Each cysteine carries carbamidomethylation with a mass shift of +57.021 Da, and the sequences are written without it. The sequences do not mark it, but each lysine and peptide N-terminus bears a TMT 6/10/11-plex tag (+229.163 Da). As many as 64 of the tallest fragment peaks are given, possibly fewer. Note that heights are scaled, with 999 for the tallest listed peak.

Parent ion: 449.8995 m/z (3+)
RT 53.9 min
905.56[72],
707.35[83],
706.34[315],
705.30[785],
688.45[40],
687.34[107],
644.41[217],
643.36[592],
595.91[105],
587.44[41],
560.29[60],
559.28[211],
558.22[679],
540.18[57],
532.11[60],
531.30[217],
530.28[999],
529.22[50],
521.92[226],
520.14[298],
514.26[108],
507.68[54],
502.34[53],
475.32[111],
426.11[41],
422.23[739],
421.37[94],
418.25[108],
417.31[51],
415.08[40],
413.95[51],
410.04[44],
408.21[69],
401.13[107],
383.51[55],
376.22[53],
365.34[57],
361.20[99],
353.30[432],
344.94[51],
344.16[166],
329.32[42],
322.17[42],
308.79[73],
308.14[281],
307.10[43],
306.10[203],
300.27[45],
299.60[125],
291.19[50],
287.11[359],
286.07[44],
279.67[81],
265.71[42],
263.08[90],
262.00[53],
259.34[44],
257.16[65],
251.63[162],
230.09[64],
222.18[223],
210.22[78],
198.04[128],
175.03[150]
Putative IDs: {"NWLFDHMR": "99%"}
Modified residues: only the fixed ones | Mass error: +0.7 ppm | Intensity explained: 57% | Cleavages seen: 7 of 7 | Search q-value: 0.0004 | Protein match: histidine--tRNA ligase (PECAL_1P04300, A0A8J2S4E3) | Organism: Pelagomonas calceolata
Peak annotations:
- 175.03: y1+
- 222.18: y3++
- 279.67: y4++
- 306.10: y2+
- 344.16: b1+
- 353.30: y5++
- 401.13: y6-NH3++ or y6-H2O++
- 502.34: a2+
- 521.92: b6++
- 530.28: b2+
- 531.30: b2+ isotope
- 540.18: y4-H2O+
- 558.22: y4+
- 559.28: y4+ isotope
- 587.44: b7++
- 643.36: b3+
- 644.41: b3+ isotope
- 705.30: y5+
- 706.34: y5+ isotope
- 905.56: b5+

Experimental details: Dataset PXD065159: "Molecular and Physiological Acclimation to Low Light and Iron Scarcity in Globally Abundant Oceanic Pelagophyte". The origin of the sample is Pelagomonas calceolata. Sample conditions: strain: CCMP1756; material: cells; medium: Aquil synthetic seawater; mixed conditions: iron replete, deplete and resupply at high and low light, day and night, plus pooled reference; fraction: 9. Digest: trypsin. Acquisition: CID on LTQ Orbitrap Velos. The fragment scans are low resolution (about ±0.5 m/z).